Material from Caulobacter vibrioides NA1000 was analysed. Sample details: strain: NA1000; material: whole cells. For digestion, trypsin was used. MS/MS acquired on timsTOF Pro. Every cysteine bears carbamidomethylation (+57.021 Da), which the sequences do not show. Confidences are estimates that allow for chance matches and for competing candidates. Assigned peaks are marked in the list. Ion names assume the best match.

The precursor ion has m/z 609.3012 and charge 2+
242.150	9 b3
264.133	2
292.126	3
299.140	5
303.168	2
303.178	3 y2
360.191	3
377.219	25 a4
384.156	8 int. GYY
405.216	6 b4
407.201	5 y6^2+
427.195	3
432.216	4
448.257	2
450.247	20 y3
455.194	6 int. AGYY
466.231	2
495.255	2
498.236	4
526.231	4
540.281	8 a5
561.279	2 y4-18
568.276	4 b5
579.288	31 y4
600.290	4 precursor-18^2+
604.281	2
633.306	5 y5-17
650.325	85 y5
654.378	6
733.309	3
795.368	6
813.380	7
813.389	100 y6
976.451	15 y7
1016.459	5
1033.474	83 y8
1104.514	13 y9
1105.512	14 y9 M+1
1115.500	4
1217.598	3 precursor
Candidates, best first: {"LAGYYAEFQR": 0.99}
Mods: none
Intensity explained: 87%
Backbone bonds with an ion: 8 of 9
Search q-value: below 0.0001
Protein: Adenylosuccinate lyase (CCNA_02572, A0A0H3CCG5)
Protein's organism: Caulobacter vibrioides
Order taken from the database: Q9-R10